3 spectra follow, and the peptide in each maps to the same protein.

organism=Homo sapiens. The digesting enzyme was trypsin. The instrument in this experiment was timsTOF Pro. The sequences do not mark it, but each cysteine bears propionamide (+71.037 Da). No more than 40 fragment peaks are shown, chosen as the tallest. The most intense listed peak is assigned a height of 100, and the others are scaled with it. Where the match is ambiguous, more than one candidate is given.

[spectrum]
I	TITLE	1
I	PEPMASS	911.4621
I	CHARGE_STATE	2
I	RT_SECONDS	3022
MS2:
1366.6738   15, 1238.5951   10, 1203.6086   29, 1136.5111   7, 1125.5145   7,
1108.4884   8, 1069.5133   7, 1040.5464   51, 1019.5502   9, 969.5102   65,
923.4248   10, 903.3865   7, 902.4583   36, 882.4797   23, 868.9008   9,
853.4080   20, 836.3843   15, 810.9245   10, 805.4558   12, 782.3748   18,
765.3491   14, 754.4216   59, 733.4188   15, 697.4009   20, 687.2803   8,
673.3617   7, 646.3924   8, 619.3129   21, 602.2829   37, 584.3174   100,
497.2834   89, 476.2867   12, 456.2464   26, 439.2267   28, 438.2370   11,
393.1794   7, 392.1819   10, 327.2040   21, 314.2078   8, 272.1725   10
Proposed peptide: QVVEYYASQGISPGAPR [0.99]
Identified fragments:
272.1725 y2
497.2834 y5
584.3174 y6
697.4009 y7
754.4216 y8
882.4797 y9
969.5102 y10
1040.5464 y11
1203.6086 y12
1366.6738 y13
327.2040 b3
456.2464 b4
619.3129 b5
782.3748 b6
853.4080 b7
1125.5145 b10
1238.5951 b11
438.2370 b4-H2O
602.2829 b5-NH3
765.3491 b6-NH3
836.3843 b7-NH3
923.4248 b8-NH3
1108.4884 b10-NH3
902.4583 p-H2O++
392.1819 internal VEY

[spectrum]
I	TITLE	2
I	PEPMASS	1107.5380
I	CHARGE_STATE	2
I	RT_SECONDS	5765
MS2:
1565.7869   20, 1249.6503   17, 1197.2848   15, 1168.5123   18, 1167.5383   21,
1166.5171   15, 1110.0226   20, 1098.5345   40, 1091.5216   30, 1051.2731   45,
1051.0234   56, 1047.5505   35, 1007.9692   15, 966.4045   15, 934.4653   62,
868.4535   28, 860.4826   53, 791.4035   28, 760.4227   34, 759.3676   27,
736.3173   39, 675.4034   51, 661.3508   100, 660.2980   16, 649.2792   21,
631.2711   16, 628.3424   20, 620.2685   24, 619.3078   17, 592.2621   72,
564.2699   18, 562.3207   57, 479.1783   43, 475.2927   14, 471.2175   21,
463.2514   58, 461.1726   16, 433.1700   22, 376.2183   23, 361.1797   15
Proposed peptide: N[Deamidated]DTFLGSTECTLGQIVSQTK [0.98]
Identified fragments:
376.2183 y3
463.2514 y4
562.3207 y5
675.4034 y6
860.4826 y8
1565.7869 y14
868.4535 y16++
479.1783 b4
592.2621 b5
649.2792 b6
736.3173 b7
966.4045 b9
461.1726 b4-H2O
631.2711 b6-H2O
564.2699 a5
1098.5345 p-H2O++

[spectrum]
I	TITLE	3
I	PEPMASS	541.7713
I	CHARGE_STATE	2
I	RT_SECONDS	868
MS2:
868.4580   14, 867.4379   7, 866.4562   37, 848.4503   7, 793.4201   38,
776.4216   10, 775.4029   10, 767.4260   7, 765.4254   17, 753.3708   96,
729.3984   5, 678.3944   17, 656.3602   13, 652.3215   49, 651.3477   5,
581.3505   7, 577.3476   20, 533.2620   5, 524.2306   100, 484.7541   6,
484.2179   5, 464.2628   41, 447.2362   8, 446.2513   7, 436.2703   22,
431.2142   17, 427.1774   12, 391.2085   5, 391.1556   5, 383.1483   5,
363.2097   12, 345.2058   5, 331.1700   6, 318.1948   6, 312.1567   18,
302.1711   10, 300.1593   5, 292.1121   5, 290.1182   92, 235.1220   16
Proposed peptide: DTLTKPHPC [0.99]
Identified fragments:
290.1182 y2
427.1774 y3
524.2306 y4
652.3215 y5
753.3708 y6
866.4562 y7
431.2142 b4
656.3602 b6
793.4201 b7
848.4503 y7-H2O
312.1567 b3-H2O
775.4029 b7-H2O
302.1711 a3
765.4254 a7
533.2620 p-NH3++
464.2628 internal TKPH

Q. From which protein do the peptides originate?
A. Copine-6 (CPNE6, O95741).

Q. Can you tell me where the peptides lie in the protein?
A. DTLTKPHPC (35-43), NDTFLGSTECTLGQIVSQTK (103-122), QVVEYYASQGISPGAPR (529-545).

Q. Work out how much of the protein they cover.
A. Of the 557 residues in the protein, the peptides cover 46, or 8%.